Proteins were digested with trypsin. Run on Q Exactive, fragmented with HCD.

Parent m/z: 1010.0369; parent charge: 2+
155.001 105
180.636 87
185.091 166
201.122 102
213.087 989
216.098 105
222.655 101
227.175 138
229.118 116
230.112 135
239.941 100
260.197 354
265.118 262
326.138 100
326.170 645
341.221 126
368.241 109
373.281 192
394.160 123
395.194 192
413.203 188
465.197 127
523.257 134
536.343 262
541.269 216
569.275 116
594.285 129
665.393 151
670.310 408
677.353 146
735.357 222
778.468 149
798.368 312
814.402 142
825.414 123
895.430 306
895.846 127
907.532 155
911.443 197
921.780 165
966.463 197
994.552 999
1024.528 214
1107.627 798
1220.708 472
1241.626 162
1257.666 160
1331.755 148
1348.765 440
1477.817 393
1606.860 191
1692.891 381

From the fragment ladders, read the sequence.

In neutral form, the 2+ precursor at m/z 1010.0369 has a mass of 2018.059 Da.

y ladder as read from the C-terminus, with water plus a proton (19.018) as the base:
y2 260.197: +241.179 = a gap that may be K + L/I (this step gives no order)
y3 373.281: +113.084 = L/I
y4 536.343: +163.062 = Y
y5 665.393: +129.050 = E
y6 778.468: +113.075 = L/I
y8 994.552: +216.084 = a gap that may be D + T, or E + S (this step gives no order)
y9 1107.627: +113.075 = L/I
y10 1220.708: +113.081 = L/I
y11 1348.765: +128.057 = Q
y12 1477.817: +129.052 = E
y13 1606.860: +129.043 = E
Step from the last y ion to MH+: 412.21 = a gap, left open

In the b series, reading runs from the N-terminus and begins at a proton (1.007):
b2 213.087: +212.080 = a gap that may be D + P (this step gives no order)
b3 326.170: +113.083 = L/I
b4 413.203: +87.033 = S

Partial sequence: [212.080]LSEEQLL[216.084]LEYL[241.179]. Mass does not tell L from I, so L stands for either.

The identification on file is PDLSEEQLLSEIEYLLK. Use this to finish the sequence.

Gap 212.080 -> PD (212.080)
Gap 216.084 -> SE (216.075)
Gap 241.179 -> LK (241.179)
The peptide's calculated mass is 2018.046 Da.

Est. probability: 0.90
Annotated peaks: 994.552 y8; 213.087 b2; 1107.627 y9; 326.170 b3; 1220.708 y10; 1348.765 y11; 1477.817 y12; 260.197 y2; 536.343 y4; 395.194 b4-H2O; 373.281 y3; 1606.860 y13; 413.203 b4; 185.091 a2; 665.393 y5; 778.468 y6; 1331.755 y11-NH3; 227.175 internal-LL; 229.118 internal-DL; 201.122 internal-LS